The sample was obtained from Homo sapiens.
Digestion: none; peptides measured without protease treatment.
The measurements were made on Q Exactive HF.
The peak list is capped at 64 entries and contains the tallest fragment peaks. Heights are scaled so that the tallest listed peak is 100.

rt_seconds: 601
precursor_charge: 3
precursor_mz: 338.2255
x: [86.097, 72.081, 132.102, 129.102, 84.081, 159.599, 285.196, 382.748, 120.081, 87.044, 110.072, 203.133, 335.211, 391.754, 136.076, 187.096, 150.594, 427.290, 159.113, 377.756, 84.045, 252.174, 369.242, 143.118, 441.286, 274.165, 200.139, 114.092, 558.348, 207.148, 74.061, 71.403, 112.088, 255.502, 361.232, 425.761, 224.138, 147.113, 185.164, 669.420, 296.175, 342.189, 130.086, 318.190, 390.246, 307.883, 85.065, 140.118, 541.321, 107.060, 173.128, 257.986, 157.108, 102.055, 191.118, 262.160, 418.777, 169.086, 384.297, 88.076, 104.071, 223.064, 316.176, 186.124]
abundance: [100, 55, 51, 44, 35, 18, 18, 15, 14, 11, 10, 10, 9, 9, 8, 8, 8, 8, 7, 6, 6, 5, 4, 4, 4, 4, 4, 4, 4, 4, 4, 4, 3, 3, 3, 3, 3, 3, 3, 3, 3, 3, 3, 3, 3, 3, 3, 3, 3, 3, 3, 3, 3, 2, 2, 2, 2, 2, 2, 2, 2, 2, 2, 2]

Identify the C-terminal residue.
L/I = leucine or isoleucine.

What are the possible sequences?
RQGKAKLVI
Probability: 95%

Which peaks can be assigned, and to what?
- y1, 132.102
- b3, 342.189
- b5, 541.321
- b6, 669.420
- b6²⁺, 335.211
- b7²⁺, 391.754
- b8²⁺, 441.286
- y1-H2O, 114.092
- b5-H2O²⁺, 262.160
- b7-H2O²⁺, 382.748
- GK internal, 186.124
- KA internal, 200.139
- immonium V, 72.081
- immonium Q-NH3, 84.045
- immonium K-NH3, 84.081
- immonium L/I, 86.097
- immonium R-NH3, 112.088

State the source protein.
Large ribosomal subunit protein eL30 (RPL30, P62888), residues 39 to 47.

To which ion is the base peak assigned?
It is immonium L/I at m/z 86.097: the immonium ion of leucine or isoleucine.

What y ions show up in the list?
y1.

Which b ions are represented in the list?
b3, b5, b6, b7 and b8.